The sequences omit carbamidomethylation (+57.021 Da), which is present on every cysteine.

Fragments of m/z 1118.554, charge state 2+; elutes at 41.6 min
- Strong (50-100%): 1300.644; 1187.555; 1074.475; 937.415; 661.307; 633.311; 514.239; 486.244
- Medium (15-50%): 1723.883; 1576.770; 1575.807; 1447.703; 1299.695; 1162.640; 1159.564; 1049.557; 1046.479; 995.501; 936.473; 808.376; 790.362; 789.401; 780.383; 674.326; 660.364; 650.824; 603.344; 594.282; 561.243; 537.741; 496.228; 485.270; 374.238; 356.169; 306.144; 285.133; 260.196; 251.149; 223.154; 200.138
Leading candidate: TGFAHFFEHLLFEGTQNIK, near certain, 99%
Mods: none
Molecular formula: C106H150N26O28
Intensity explained: 92%
Cleavages seen: 13 of 18
Protein: Peptidase subfamily M16B-like protein (Fjoh_1544, A5FJP4)
Residues: 65-83
Observed mass: 2235.093 Da
Order not shown by the fragments: T1-F3, A4-H5, T15-Q16, I18-K19
Annotated peaks:
b10: 1187.555
b5: 514.239
b6: 661.307
b8: 937.415
b11: 1300.644
b9: 1074.475
a5: 486.244
a6: 633.311
b10++: 594.282
y8: 936.473
y3: 374.238
y9: 1049.557
b9++: 537.741
y6: 660.364
b3: 306.144
y7: 789.401
y11: 1299.695
b7: 808.376
a9: 1046.479
internal HL: 251.149
b11++: 650.824
a10: 1159.564
b5-H2O: 496.228
internal HL-CO: 223.154
b12: 1447.703
y4-NH3: 485.270
y13: 1575.807
a7: 780.383
y2: 260.196
internal HFFE: 561.243
y10: 1162.640
b7-H2O: 790.362
internal HF: 285.133
y5: 603.344
internal FAH: 356.169

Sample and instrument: The origin of the sample is Flavobacterium johnsoniae UW101. Digestion enzyme: trypsin. Instrument = Orbitrap Fusion Lumos.